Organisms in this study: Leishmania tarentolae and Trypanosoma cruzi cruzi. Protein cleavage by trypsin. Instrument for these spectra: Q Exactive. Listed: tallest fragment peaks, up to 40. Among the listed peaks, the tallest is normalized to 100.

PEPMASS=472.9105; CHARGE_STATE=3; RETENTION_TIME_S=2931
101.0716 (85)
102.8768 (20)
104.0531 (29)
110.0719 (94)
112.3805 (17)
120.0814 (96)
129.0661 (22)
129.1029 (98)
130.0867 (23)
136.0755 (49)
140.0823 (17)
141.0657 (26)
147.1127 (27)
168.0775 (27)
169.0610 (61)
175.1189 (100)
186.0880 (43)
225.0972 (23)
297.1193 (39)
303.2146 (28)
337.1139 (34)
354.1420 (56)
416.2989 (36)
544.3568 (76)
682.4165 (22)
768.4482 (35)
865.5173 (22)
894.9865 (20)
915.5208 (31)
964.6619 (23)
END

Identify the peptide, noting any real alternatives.
1. QGQGMFSHQLKR - high

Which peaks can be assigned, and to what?
mz,ion
101.07,a1
104.05,Imm-M
110.07,Imm-H
120.08,Imm-F
168.08,b2-H2O
169.06,b2-NH3
175.12,y1
186.09,b2
225.10,int SH
297.12,b3-NH3
303.21,y2
354.14,b4-NH3
416.30,y3
544.36,y4
768.45,y6
915.52,y7

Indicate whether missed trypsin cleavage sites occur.
Yes, 1; the enzyme did not cut after K11.

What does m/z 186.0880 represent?
The ion observed at m/z 186.0880 is b2. It represents the first 2 residues (QG), charge 1+.